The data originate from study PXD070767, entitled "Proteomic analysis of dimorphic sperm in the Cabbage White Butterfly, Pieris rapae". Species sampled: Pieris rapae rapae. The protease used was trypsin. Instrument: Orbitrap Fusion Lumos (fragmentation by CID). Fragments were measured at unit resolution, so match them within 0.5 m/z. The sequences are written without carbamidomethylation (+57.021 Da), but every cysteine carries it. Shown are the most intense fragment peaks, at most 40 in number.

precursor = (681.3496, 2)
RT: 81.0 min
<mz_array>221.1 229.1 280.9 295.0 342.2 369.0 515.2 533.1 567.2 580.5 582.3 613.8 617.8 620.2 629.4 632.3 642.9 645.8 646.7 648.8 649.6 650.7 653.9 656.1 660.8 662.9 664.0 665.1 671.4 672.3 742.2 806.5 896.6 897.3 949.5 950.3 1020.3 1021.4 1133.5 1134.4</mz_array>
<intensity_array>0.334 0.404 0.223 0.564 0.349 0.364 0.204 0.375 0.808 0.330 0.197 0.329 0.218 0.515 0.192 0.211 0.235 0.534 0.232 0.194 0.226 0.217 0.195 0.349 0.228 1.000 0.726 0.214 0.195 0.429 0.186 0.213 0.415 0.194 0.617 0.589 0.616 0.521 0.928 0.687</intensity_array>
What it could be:
1. VELADDVSSIWK (confident, 99%)
Chemical formula: C61H96N14O21; Calculated monoisotopic mass: 1360.6874 Da; Matched intensity: 41%; Bonds covered: 6 of 11; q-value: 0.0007; Protein: Uncharacterized protein (PMACD_LOCUS6153, A0A821RLL2); Position in protein: 24-35
Annotation:
  229.1 b(2)
  342.2 b(3)
  515.2 y(4)-H2O
  533.1 y(4)
  567.2 y(10)++
  620.2 y(5)
  632.3 y(11)++
  672.3 precursor-H2O++
  742.2 b(7)
  949.5 y(8)
  1020.3 y(9)
  1133.5 y(10)
  1134.4 y(10) iso1